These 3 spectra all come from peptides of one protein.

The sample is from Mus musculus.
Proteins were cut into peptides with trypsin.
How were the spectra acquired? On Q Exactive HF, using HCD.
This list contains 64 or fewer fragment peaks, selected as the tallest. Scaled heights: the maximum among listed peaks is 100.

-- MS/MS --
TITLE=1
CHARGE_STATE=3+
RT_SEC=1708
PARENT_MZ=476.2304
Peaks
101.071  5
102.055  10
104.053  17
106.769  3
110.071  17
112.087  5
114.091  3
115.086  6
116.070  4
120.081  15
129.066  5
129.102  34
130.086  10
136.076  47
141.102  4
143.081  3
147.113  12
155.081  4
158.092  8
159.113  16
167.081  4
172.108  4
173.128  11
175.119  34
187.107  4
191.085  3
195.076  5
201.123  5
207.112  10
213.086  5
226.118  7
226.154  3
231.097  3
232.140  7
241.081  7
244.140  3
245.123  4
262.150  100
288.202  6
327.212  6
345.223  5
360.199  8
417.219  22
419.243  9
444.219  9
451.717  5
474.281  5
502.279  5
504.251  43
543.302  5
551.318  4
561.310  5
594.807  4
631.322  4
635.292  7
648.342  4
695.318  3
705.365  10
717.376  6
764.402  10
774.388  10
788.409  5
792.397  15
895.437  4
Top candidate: RVAFSSGSMSGGAGR
Match probability: 0.99
Ions assigned: 504.251 y(6); 175.119 y(1); 417.219 y(5); 104.053 imm M; 120.081 b(2)-NH3++; 792.397 b(8); 764.402 a(8); 774.388 b(8)-H2O; 705.365 b(7); 360.199 y(4); 158.092 y(1)-NH3; 635.292 y(7); 232.140 y(2); 327.212 b(3); 112.087 imm R-NH3; 561.310 b(5); 474.281 b(4); 543.302 b(5)-H2O; 631.322 b(6)-NH3; 648.342 b(6)

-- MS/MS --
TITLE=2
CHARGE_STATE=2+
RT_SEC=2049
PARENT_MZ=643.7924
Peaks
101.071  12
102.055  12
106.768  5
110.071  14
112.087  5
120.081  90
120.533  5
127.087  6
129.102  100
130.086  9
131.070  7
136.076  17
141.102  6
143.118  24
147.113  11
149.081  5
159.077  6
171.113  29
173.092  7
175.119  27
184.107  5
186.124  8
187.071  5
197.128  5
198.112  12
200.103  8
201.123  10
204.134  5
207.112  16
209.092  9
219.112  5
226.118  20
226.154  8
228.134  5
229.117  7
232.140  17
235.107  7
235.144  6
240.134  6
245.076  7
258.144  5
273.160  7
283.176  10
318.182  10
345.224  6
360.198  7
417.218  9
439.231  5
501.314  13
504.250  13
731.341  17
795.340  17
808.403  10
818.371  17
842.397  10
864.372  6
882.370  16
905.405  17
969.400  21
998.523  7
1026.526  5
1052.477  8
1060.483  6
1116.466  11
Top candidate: VAFSSGSM(+15.99)SGGAGR
Match probability: 0.99
Ions assigned: 120.081 imm F; 171.113 b(2); 175.119 y(1); 143.118 a(2); 969.400 y(11); 795.340 y(9); 731.341 y(9)-CH4SO; 905.405 y(11)-CH4SO; 232.140 y(2); 818.371 y(10)-CH4SO; 882.370 y(10); 504.250 y(6); 1116.466 y(12); 318.182 b(3); 417.218 y(5); 1052.477 y(12)-CH4SO; 360.198 y(4); 112.087 imm R-NH3

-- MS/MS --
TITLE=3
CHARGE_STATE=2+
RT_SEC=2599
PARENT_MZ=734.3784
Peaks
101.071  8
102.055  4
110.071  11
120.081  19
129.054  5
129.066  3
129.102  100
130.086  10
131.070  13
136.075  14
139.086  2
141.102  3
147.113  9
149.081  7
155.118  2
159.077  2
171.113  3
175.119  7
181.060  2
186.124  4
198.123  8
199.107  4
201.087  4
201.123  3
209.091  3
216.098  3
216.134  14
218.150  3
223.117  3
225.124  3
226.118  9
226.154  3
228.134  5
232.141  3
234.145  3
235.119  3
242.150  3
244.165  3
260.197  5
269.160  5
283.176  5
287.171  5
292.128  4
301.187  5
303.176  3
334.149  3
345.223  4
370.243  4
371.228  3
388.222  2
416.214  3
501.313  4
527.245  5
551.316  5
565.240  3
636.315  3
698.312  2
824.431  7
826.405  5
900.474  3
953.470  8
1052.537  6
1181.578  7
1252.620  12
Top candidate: SKAEVESWYQIK
Match probability: 0.99
Ions assigned: 129.102 y(1)-H2O; 216.134 b(2); 136.075 imm Y; 1252.620 y(10); 130.086 y(1)-NH3; 147.113 y(1); 953.470 y(7); 198.123 b(2)-H2O; 101.071 imm Q; 824.431 y(6); 1181.578 y(9); 1052.537 y(8); 551.316 y(4); 260.197 y(2); 287.171 b(3); 269.160 b(3)-H2O; 199.107 b(2)-NH3; 370.243 y(3)-H2O; 102.055 imm E; 371.228 y(3)-NH3; 565.240 int(SWYQ); 416.214 b(4); 388.222 a(4)

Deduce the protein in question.
Keratin, type II cytoskeletal 4 (Krt4, P07744).

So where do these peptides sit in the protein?
RVAFSSGSMSGGAGR (27-41), VAFSSGSMSGGAGR (28-41), SKAEVESWYQIK (331-342).

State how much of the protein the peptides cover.
They account for 27 of the protein's 525 residues (5%).